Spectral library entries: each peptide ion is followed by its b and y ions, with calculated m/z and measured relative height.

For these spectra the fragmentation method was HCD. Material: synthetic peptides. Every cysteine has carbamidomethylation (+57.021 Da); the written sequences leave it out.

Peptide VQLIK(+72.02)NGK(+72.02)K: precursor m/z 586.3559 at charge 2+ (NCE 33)
147.113 6 y1
228.134 84 b2
341.218 25 b3
347.229 8 y2
359.708 2 y5++
404.250 17 y3
416.250 4 y6++
454.302 1 b4
472.792 3 y7++
518.293 30 y4
536.822 1 y8++
654.419 1 b5
718.409 62 y5
831.493 54 y6
944.578 100 y7
1072.636 5 y8

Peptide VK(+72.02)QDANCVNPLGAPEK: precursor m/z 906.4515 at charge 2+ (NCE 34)
147.113 14 y1
276.155 5 y2
300.192 61 b2
373.208 100 y3
428.250 11 b3
444.245 19 y4
501.267 45 y5
543.277 7 b4
614.351 4 y6
711.404 71 y7
728.357 6 b6
756.859 6 y14++
825.446 42 y8
924.515 15 y9

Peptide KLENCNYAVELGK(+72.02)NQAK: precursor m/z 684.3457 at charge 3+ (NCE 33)
147.113 14 y1
218.150 9 y2
242.186 2 b2
330.687 1 y5++
346.208 6 y3
359.198 4 y6++
371.229 9 b3
415.740 8 y7++
460.251 29 y4
485.272 6 b4
660.367 16 y5
717.389 100 y6
830.473 43 y7
959.516 39 y8
961.967 9 y16++
1058.584 23 y9
1129.621 6 y10
1391.662 2 b12

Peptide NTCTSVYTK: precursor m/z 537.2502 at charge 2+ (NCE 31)
147.113 50 y1
216.098 66 b2
248.160 57 y2
299.166 1 y5++
349.690 1 y6++
376.129 6 b3
411.224 69 y3
429.705 17 y7++
477.176 2 b4
480.229 12 y8++
510.292 25 y4
564.208 1 b5
597.324 53 y5
663.277 1 b6
698.372 90 y6
858.403 100 y7
959.450 7 y8

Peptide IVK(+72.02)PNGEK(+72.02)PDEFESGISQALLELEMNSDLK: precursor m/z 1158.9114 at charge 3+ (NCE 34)
147.113 23 y1
213.160 8 b2
260.197 36 y2
375.224 17 y3
413.276 99 b3
462.256 40 y4
576.299 52 y5
624.372 11 b5
676.341 4 b11++
681.393 7 b6
707.339 59 y6
810.436 34 b7
836.382 75 y7
949.466 74 y8
1010.552 100 b8
1078.509 92 y9
1086.029 8 b19++
1191.593 87 y10
1304.677 62 y11
1351.674 24 b11
1375.714 40 y12
1498.742 9 b12
1503.772 12 y13
1590.804 37 y14
1627.785 6 b13
1714.817 4 b14

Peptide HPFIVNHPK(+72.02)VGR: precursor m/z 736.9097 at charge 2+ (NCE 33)
175.119 23 y1
232.140 10 y2
235.119 97 b2
331.209 6 y3
382.187 5 b3
440.243 4 y7++
489.778 3 y8++
495.271 4 b4
546.320 16 y9++
594.340 4 b5
619.854 24 y10++
628.378 56 y5
668.380 82 y11++
708.383 10 b6
765.437 25 y6
845.442 6 b7
879.480 42 y7
978.548 48 y8
1091.632 80 y9
1238.700 100 y10
1335.753 45 y11

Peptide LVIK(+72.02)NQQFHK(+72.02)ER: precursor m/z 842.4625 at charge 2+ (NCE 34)
175.119 18 y1
213.160 53 b2
304.162 17 y2
326.244 6 b3
504.278 31 y3
522.765 2 y7++
526.360 6 b4
579.786 8 y8++
640.403 2 b5
641.337 43 y4
679.844 27 y9++
736.386 27 y10++
768.461 2 b6
785.920 8 y11++
788.405 40 y5
896.520 1 b7
916.464 36 y6
1043.588 1 b8
1044.522 33 y7
1158.565 100 y8
1180.647 5 b9
1358.681 60 y9
1380.763 2 b10
1471.765 31 y10
1509.806 3 b11
1570.834 1 y11

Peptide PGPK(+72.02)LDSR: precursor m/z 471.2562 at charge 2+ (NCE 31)
155.081 20 b2
175.119 14 y1
252.134 2 b3
262.151 100 y2
340.684 1 b6++
345.693 1 y5++
377.178 12 y3
394.219 55 y6++
422.730 21 y7++
452.250 8 b4
490.262 14 y4
565.334 4 b5
680.361 37 b6
690.378 7 y5
767.393 2 b7
787.431 25 y6
844.452 35 y7

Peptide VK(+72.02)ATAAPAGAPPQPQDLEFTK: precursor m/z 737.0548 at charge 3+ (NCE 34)
147.113 35 y1
248.160 11 y2
272.160 20 b5++
300.192 10 b2
356.205 18 b7++
371.229 10 b3
391.724 15 b8++
395.229 15 y3
489.251 4 y8++
524.271 7 y4
601.806 11 y10++
614.351 44 b6
637.356 13 y5
650.333 100 y11++
839.462 9 b9
880.441 7 y7
910.499 6 b10
977.494 61 y8
1105.552 6 y9
1202.605 30 y10
1299.658 26 y11

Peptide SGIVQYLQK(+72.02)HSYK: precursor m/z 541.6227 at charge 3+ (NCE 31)
145.061 47 b2
147.113 53 y1
258.145 100 b3
310.176 23 y2
357.213 12 b4
367.695 6 y5++
397.208 45 y3
431.725 9 y6++
485.272 5 b5
488.267 31 y7++
534.267 54 y4
569.798 47 y8++
633.828 34 y9++
683.362 82 y10++
734.383 36 y5
739.904 11 y11++
761.419 3 b7
768.414 19 y12++
862.442 58 y6
889.478 1 b8
975.526 50 y7
1138.589 76 y8
1226.653 1 b10
1266.648 10 y9
1365.716 1 y10

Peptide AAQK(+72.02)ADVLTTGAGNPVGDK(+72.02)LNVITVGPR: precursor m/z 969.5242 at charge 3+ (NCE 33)
143.081 4 b2
175.119 12 y1
271.140 11 b3
272.172 8 y2
329.193 62 y3
371.235 1 y7++
428.256 14 y8++
428.262 14 y4
471.256 23 b4
485.764 3 b9++
529.309 53 y5
542.293 15 b5
600.317 2 b12++
642.393 40 y6
657.320 14 b6
741.462 14 y7
756.389 24 b7
768.941 34 y14++
812.420 2 b17++
855.505 59 y8
869.473 19 b8
968.589 39 y9
969.026 2 y19++
970.520 7 b9
1071.568 2 b10
1168.705 25 y10
1199.627 3 b12
1256.648 2 b13
1283.732 17 y11
1340.753 100 y12
1366.727 2 b27++
1370.691 3 b14
1439.822 8 y13
1536.874 41 y14
1650.917 3 y15
1707.939 3 y16

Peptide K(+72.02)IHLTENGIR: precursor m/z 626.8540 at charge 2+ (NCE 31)
175.119 74 y1
288.203 12 y2
314.207 14 b2
345.224 3 y3
451.266 40 b3
459.267 5 y4
470.254 100 y8++
526.796 9 y9++
564.350 7 b4
588.310 5 y5
665.398 2 b5
689.358 49 y6
794.441 3 b6
802.442 46 y7
908.484 1 b7
939.501 45 y8
965.505 6 b8
1052.585 6 y9
1078.589 5 b9

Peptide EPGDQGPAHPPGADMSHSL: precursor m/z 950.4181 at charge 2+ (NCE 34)
110.071 100 H immonium
219.134 8 y2
356.193 32 y3
443.225 10 y4
574.265 10 y5
760.329 10 y7
889.380 33 b9
914.404 21 y9
1011.456 71 y10